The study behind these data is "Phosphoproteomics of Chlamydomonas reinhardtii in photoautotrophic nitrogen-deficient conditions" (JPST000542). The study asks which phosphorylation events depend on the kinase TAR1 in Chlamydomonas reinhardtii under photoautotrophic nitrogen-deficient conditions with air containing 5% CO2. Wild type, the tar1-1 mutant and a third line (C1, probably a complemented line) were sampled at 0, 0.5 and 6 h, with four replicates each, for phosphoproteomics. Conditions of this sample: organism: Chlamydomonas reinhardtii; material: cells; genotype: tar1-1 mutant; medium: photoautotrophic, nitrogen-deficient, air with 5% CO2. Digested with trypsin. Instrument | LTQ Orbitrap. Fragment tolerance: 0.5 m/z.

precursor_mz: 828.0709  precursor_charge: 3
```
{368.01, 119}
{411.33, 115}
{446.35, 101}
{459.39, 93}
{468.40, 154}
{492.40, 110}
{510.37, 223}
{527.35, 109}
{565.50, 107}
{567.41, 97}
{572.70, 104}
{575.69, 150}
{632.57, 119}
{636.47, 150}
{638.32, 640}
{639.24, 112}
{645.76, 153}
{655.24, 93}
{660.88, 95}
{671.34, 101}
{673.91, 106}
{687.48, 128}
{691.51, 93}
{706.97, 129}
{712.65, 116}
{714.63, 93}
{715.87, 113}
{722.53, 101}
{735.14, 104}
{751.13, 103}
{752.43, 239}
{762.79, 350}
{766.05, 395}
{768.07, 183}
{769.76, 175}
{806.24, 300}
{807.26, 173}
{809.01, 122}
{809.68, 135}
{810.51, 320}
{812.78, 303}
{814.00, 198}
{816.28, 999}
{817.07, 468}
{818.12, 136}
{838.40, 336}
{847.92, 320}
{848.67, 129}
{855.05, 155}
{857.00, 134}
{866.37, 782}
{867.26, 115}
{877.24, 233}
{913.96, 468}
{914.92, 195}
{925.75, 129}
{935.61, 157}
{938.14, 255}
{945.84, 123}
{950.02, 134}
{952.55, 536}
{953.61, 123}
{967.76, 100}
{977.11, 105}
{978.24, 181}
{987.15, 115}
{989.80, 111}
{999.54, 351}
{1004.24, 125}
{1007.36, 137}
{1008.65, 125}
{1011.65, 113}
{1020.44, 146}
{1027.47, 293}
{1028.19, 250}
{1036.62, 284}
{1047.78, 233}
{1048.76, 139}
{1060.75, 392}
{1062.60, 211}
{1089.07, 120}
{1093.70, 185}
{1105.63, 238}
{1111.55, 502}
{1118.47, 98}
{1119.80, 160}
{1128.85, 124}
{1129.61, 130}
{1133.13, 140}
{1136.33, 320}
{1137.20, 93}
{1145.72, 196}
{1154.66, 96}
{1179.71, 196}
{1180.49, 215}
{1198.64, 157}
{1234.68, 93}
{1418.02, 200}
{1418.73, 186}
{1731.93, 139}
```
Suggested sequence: ALLLGGNLAT(+79.97)GGPSDINSLQM(+15.99)TSR
Conf.: 85%
Other candidates: ALLLGGNLATGGPS(+79.97)DINSLQM(+15.99)TSR, 15%
Formula: C100H173N30O39PS
Calculated monoisotopic mass: 2481.1935 Da
Precursor mass error: -1.0 ppm
Stretches of unproven order: A1-L4, G6-L8, A9-G12, P13-S14, D15-I16, T22-S23
Matched peaks (first sequence): b4 at 411.33, b5 at 468.40, y4 at 510.37, y5 at 638.32, y5 isotope at 639.24, b8 at 752.43, b16++ at 766.05, y7 at 838.40, b18++ or y16++ at 866.37, b20-H3PO4++ at 938.14, y8 at 952.55, y8 isotope at 953.61, b20++ at 987.15, b21-H3PO4++ at 1011.65, y20++ at 1036.62, b21++ at 1060.75, b23-H3PO4++ at 1105.63, b12 at 1118.47, b23-H2O++ at 1145.72, b23++ at 1154.66, y10 at 1180.49, b18 at 1731.93